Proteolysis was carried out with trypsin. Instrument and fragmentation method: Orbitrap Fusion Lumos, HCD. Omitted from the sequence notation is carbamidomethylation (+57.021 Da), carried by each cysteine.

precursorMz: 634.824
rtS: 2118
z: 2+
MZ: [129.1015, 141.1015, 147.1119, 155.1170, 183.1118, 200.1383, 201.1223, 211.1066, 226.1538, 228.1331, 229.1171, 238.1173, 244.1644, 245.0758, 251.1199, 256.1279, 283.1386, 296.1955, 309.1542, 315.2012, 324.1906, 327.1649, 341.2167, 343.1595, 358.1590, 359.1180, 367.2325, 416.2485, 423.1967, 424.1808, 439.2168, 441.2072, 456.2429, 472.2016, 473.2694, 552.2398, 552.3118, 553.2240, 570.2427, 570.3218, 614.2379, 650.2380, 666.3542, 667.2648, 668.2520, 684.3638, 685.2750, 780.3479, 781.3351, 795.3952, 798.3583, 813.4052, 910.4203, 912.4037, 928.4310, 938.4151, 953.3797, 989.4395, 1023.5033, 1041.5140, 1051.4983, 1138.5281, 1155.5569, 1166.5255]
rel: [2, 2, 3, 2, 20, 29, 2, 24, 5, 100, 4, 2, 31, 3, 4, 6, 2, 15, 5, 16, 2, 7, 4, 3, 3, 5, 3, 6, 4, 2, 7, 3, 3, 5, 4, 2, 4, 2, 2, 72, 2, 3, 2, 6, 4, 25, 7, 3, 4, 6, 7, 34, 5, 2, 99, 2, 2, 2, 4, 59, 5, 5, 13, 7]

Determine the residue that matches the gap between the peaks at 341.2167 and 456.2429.
Taking the difference yields 115.0262, in agreement with aspartate (D), residue mass 115.0269.

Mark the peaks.
y1 +K 147.1119
y2 +P 244.1644
y3 +A 315.2012
y4 +T 416.2485
y5 +G 473.2694
y6 +P 570.3218
y7 +N 684.3638
y8 +Q(+0.98) 813.4052
y9 +D 928.4310
y10 +I 1041.5140
y11 +N 1155.5569
b2 +LN 228.1331
b3 +I 341.2167
b4 +D 456.2429
y1-H2O 129.1015
y2-H2O 226.1538
y6-H2O 552.3118
y7-H2O 666.3542
y8-H2O 795.3952
y9-H2O 910.4203
y10-H2O 1023.5033
y11-NH3 1138.5281
b2-NH3 211.1066
b3-NH3 324.1906
b4-NH3 439.2168
a2 200.1383
int ID-CO 201.1223
int ID 229.1171
int PGT-H2O 238.1173
int DQ(+0.98) 245.0758
int PGT 256.1279
int PGTA 327.1649
int NID 343.1595
int IDQ(+0.98) 358.1590
int DQ(+0.98)N 359.1180
int NIDQ(+0.98) 472.2016

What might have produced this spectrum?
LNIDQ(+0.98)NPGTAPK
Reliability: confident